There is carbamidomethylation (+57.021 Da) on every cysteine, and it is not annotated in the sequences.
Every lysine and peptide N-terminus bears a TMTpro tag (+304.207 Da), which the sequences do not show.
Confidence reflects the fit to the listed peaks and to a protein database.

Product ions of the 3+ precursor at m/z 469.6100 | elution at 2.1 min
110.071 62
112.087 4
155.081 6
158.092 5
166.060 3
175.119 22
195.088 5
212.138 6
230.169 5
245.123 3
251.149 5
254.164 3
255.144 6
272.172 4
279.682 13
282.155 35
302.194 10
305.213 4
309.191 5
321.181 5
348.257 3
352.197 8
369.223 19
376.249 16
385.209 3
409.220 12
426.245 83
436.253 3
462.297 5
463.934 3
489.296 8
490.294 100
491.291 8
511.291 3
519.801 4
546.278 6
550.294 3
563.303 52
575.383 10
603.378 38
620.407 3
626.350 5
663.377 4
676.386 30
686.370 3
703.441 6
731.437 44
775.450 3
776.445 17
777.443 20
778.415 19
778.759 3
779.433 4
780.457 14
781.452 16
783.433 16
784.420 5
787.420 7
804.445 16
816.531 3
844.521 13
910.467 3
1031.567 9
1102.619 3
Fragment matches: 175.12 = y1 +R | 272.17 = y2 +P | 369.22 = y3 +P | 426.25 = y4 +G | 563.30 = y5 +H | 282.16 = y5^2+ | 676.39 = y6 +L | 804.45 = y7 +Q | 1031.57 = y9 +NI | 376.25 = b1 +A | 490.29 = b2 +N | 603.38 = b3 +I | 731.44 = b4 +Q | 844.52 = b5 +L | 491.29 = b6^2+ +H | 519.80 = b7^2+ +G | 158.09 = y1-NH3 | 255.14 = y2-NH3 | 352.20 = y3-NH3 | 409.22 = y4-NH3 | 546.28 = y5-NH3 | 787.42 = y7-NH3 | 511.29 = b7-NH3^2+ | 348.26 = a1 | 462.30 = a2 | 575.38 = a3 | 703.44 = a4 | 463.93 = p-NH3^3+ | 155.08 = internal GP | 195.09 = internal HG | 251.15 = internal LH | 110.07 = imm. H | 112.09 = imm. R-NH3 | 305.21 = whole tag
Best match: ANIQLHGPPR
ID confidence: very strong
Chemical formula: C56[13C]7H104N18[15N]2O16
Precursor mass error: -2.3 ppm
Intensity explained: 76%
Cleavages seen: 9 of 9
Protein: Basigin (BSG, P35613)
Protein positions: 213-222
Taxon: Homo sapiens
Order taken from the database: none

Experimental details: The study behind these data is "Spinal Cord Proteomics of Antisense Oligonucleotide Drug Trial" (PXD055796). This one is from Homo sapiens. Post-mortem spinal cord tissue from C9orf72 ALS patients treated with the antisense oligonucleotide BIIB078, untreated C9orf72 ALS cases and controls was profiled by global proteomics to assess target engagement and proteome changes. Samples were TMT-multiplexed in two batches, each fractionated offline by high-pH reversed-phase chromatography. Recorded for this sample: run type: fraction series; material: spinal cord tissue; extract: high-pH reversed-phase peptide fraction; fraction: 87. Digestion of the proteins employed trypsin. Instrument: Orbitrap Astral (fragmentation by HCD).